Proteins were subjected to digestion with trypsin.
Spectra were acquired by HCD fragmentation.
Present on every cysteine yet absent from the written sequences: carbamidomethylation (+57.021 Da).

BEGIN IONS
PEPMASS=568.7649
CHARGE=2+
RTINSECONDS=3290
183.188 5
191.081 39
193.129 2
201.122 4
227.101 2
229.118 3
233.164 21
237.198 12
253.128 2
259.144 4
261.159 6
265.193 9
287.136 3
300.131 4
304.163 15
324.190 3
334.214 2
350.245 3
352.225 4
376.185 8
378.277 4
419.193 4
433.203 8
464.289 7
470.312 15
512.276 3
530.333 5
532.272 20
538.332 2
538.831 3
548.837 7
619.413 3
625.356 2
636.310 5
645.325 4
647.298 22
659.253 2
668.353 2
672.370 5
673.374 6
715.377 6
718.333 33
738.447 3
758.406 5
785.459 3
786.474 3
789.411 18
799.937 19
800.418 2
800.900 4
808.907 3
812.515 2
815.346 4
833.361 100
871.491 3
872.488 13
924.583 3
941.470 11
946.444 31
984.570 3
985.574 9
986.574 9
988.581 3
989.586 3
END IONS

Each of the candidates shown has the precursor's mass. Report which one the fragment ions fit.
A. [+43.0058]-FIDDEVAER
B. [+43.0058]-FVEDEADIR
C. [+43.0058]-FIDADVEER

Candidate C. Counting the matched b and y ions gives 6 for A, 4 for B and 9 for C.

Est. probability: 0.99
Fragment ions: y3 at 433.203, y4 at 532.272, y5 at 647.298, y6 at 718.333, y8 at 946.444, b1 at 191.081, b2 at 304.163, b3 at 419.193, b7 at 833.361, y2-NH3 at 287.136, b7-H2O at 815.346, int. ID-CO at 201.122, int. ID at 229.118